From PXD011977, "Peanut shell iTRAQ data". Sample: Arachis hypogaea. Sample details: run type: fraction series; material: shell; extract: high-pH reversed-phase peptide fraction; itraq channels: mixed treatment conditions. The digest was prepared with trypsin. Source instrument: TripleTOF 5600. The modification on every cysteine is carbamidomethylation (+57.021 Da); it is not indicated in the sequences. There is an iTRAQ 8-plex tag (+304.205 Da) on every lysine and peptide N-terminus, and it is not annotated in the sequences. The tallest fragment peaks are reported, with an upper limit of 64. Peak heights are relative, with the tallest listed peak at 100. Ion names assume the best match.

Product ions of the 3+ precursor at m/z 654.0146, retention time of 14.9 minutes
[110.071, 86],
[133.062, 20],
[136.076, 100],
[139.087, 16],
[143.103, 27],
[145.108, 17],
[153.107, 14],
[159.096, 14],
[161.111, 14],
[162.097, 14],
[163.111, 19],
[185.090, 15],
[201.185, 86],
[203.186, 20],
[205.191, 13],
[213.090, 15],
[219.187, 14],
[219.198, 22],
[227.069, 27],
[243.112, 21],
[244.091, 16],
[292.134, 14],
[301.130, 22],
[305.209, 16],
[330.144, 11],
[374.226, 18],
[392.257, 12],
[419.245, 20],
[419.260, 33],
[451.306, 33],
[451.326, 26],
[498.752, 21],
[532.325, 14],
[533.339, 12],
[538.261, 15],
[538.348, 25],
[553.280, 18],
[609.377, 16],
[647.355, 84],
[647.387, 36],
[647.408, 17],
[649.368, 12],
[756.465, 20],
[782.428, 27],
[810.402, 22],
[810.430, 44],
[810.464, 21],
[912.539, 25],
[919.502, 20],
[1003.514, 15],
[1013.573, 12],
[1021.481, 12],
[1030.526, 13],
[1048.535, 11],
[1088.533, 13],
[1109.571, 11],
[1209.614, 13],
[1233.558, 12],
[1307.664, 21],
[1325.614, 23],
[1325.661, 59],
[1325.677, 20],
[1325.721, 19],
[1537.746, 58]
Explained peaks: y1 +K 451.326; y2 +S 538.348; y3 +A 609.377; y4 +F 756.465; y6 +GV 912.539; y7 +T 1013.573; b1 +N 419.260; b3 +ID 647.355; b4 +Y 810.430; b6 +HT 1048.535; b7^2 +G 553.280; b6-H2O 1030.526; b7-NH3 1088.533; a4 782.428; imm H 110.071; imm Y 136.076; intact tag 305.209
Best match: NIDYHTGVFASK
Certainty: very high
Competing matches: none
Mods: only the fixed ones | Theoretical neutral mass: 1959.0675 Da | Precursor mass error: -23.2 ppm | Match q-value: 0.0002 | From protein: dihydrolipoyl dehydrogenase (Ahy_B01g055548, A0A445AWI7) | Precursor neutral mass: 1959.022 Da | Order taken from the database: I2-D3